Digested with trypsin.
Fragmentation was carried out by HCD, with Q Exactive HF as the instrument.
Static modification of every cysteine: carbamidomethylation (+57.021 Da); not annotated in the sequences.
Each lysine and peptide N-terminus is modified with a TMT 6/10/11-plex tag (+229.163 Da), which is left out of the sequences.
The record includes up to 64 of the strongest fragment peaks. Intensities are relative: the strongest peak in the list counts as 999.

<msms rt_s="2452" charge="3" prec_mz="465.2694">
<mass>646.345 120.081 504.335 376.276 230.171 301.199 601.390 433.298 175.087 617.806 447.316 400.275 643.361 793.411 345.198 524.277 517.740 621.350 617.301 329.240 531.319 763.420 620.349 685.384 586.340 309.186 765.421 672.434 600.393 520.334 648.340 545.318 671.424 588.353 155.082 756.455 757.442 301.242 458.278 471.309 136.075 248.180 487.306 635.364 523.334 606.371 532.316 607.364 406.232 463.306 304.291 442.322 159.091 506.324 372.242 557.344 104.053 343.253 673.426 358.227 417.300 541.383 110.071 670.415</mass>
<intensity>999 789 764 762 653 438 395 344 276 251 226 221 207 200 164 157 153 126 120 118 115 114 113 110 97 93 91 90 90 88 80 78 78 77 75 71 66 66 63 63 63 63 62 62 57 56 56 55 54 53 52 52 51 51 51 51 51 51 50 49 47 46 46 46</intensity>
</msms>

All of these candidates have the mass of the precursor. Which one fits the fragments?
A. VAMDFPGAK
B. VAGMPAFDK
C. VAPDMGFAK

Answer: A

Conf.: 0.99
Matched peaks: 104.053 [M immonium] | 120.081 [F immonium] | 155.082 [internal-PG] | 230.171 [intact tag] | 301.199 [y4++] | 301.242 [a1] | 329.240 [b1] | 376.276 [y1] | 400.275 [b2] | 447.316 [y2] | 487.306 [y3-NH3] | 504.335 [y3] | 524.277 [y8-H2O++] | 531.319 [b3] | 601.390 [y4] | 646.345 [b4] | 765.421 [a5] | 793.411 [b5]